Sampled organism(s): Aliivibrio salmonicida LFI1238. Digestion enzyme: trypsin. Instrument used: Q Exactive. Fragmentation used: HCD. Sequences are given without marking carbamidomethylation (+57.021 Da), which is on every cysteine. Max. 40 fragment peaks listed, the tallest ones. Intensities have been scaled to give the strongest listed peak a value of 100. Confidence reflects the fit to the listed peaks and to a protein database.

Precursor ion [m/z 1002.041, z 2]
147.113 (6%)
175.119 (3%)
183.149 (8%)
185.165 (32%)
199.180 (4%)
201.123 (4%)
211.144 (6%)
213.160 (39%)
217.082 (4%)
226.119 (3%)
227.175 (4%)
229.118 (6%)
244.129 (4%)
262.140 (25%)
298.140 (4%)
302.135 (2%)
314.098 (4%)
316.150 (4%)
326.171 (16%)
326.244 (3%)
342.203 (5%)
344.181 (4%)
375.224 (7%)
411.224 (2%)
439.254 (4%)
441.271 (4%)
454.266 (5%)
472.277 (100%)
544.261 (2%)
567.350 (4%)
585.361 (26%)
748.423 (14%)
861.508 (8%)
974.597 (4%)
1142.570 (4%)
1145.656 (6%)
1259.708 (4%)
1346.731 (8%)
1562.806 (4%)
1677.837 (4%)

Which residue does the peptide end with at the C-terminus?
It is lysine (K).

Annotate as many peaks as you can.
147.113 -> y1 +K | 262.140 -> y2 +D | 375.224 -> y3 +L | 472.277 -> y4 +P | 585.361 -> y5 +L | 748.423 -> y6 +Y | 861.508 -> y7 +L | 974.597 -> y8 +L | 1145.656 -> y10 +GN | 1259.708 -> y11 +N | 1346.731 -> y12 +S | 1562.806 -> y14 +SE | 1677.837 -> y15 +D | 213.160 -> b2 +VL | 326.244 -> b3 +I | 441.271 -> b4 +D | 1142.570 -> b11 | 244.129 -> y2-H2O | 454.266 -> y4-H2O | 567.350 -> y5-H2O | 185.165 -> a2 | 183.149 -> LP-CO internal | 199.180 -> LI-CO internal | 201.123 -> ID-CO internal | 211.144 -> LP internal | 217.082 -> SE internal | 227.175 -> LI internal | 229.118 -> ID internal | 298.140 -> IDS-H2O internal | 316.150 -> IDS internal | 326.171 -> PLD internal | 342.203 -> LID internal | 439.254 -> LPLD internal

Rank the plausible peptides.
1. VLIDSESNGNLLYLPLDK | confident, 99%

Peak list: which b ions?
b2, b3, b4 and b11.

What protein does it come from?
Protein HflK (hflK, B6EMQ5), residues 340 to 357.